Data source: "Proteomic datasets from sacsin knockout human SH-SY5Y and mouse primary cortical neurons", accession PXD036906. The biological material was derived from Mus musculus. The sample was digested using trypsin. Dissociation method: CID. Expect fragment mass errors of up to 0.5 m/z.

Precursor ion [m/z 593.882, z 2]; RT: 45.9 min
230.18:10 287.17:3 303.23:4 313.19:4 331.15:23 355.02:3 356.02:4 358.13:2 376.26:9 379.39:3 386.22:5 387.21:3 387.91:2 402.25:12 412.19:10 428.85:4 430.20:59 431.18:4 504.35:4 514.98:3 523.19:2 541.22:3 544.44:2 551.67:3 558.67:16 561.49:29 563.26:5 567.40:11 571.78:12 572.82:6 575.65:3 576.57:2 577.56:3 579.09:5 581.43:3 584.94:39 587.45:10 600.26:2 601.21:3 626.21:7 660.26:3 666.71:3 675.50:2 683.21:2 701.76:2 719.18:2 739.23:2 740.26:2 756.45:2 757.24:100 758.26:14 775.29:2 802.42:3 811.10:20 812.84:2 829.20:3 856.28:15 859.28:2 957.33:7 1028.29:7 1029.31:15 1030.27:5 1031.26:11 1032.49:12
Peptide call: [+229.1629]-TVPVGQK[+229.1629] (0.99)
Mods: a TMT 6/10/11-plex tag on the N-terminus and a TMT 6/10/11-plex tag on K7
Theoretical neutral mass: 1185.7487 Da
Matched intensity: 59%
Protein: NEDD4-binding protein 1 (N4bp1, Q6A037)
Residues: 463-469
Protein's organism: Mus musculus
Observed mass: 1185.749 Da
Fragment ions:
  757.24 y(5)
  430.20 b(2)
  584.94 parent-H2O²⁺
  561.49 y(3)
  331.15 b(1)
  856.28 y(6)
  758.26 y(5) 13C
  402.25 a(2)
  412.19 b(2)-H2O
  376.26 y(1)
  626.21 b(4)
  431.18 b(2) 13C
  504.35 y(2)
  303.23 a(1)
  428.85 y(6)²⁺
  660.26 y(4)
  683.21 b(5)
  358.13 y(1)-H2O